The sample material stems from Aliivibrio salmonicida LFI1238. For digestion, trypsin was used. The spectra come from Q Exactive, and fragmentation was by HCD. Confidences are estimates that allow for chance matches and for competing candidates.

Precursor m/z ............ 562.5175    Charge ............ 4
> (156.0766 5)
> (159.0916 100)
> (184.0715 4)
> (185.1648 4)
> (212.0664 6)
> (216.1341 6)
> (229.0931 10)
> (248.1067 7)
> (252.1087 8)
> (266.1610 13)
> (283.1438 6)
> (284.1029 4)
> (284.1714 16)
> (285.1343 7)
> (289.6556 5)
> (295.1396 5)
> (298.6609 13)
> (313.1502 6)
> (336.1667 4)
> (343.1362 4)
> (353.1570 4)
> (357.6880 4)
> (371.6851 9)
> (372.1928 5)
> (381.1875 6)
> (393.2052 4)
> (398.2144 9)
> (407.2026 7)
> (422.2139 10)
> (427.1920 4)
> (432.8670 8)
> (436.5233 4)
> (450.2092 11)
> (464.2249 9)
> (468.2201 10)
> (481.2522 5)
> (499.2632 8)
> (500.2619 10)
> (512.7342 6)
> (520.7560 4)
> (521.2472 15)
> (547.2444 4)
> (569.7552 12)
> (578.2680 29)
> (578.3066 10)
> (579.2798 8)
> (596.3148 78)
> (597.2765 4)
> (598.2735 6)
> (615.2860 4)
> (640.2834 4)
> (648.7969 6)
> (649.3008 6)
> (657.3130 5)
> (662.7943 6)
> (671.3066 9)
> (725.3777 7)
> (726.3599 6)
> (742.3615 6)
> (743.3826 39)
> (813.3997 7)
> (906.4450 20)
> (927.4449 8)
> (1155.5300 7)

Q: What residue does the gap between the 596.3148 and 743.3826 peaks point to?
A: Delta = 147.0678; match: phenylalanine (F) (residue mass 147.0684).

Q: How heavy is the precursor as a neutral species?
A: It is 2246.041 Da, since (m/z − 1.00728) × 4 gives that value.

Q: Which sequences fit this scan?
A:
#1 SKFHGNAANNNWYFPTNHK: confident

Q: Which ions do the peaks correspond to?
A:
159.0916: imm. W
596.3148: y5
743.3826: y6
578.2680: b11++
906.4450: y7
284.1714: y2
521.2472: b10++
298.6609: y5++
266.1610: y2-H2O
569.7552: b11-NH3++
450.2092: internal PTNH
500.2619: b4
229.0931: internal NN
578.3066: y5-H2O
398.2144: y3
464.2249: b9++
671.3066: b12++
371.6851: b7++
252.1087: internal NH
927.4449: b9
499.2632: y4
285.1343: internal FH
813.3997: b8
407.2026: b8++
1155.5300: b11
725.3777: y6-H2O
512.7342: b10-NH3++
216.1341: b2
726.3599: y6-NH3
381.1875: y3-NH3
313.1502: internal PTN
742.3615: b7
662.7943: b12-NH3++
372.1928: y6++
295.1396: internal PTN-H2O
289.6556: y5-H2O++
481.2522: y4-H2O
336.1667: b6++
343.1362: internal NNN
353.1570: internal TNH

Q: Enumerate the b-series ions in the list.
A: b2, b4, b6, b7, b8, b9, b10, b11 and b12.